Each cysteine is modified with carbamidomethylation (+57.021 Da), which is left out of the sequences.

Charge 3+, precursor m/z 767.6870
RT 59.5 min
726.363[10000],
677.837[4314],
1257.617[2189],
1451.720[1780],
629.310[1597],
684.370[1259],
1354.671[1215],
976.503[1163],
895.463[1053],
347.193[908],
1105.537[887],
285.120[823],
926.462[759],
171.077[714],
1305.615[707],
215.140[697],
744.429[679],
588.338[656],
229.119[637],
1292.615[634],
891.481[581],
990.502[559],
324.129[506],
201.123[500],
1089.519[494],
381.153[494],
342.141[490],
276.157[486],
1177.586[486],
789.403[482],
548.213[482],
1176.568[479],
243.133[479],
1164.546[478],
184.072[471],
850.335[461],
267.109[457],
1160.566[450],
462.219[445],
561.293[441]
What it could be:
1) GGSTGGGGGFDPPPAYHEVVDAEK 90%
Molecular formula: C100H145N27O36
Calculated monoisotopic mass: 2300.0346 Da
Backbone bonds with an ion: 11 of 23
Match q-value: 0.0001
Protein: Ubiquitin carboxyl-terminal hydrolase 24 (USP24, Q9UPU5)
Protein's organism: Homo sapiens
Residues whose order the peaks leave open: G1-D11, E18-V19, E23-K24
Annotation: 726.363 is y13^2; 677.837 is y12^2; 1257.617 is y11; 1451.720 is y13; 629.310 is y11^2; 1354.671 is y12; 347.193 is y3; 285.120 is b4-H2O; 926.462 is y8; 229.119 is int(EV); 201.123 is int(EV-CO); 1089.519 is y9; 342.141 is b5-H2O; 276.157 is y2; 789.403 is y7; 184.072 is b3-H2O; 850.335 is b11; 267.109 is int(HE); 1160.566 is y10; 462.219 is y4; 561.293 is y5
Likely also present: IEDGNDFGVAIQEK [z=2] - 243.133 is b2; 588.338 is y5; 744.429 is y7; 1177.586 is y11; 1292.615 is y12

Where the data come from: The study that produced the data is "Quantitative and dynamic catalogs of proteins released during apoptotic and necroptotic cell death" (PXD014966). Organism(s): Homo sapiens. Sample details: time: 7 h; method: label-free. The digesting enzyme was trypsin. Method used for fragmentation: HCD.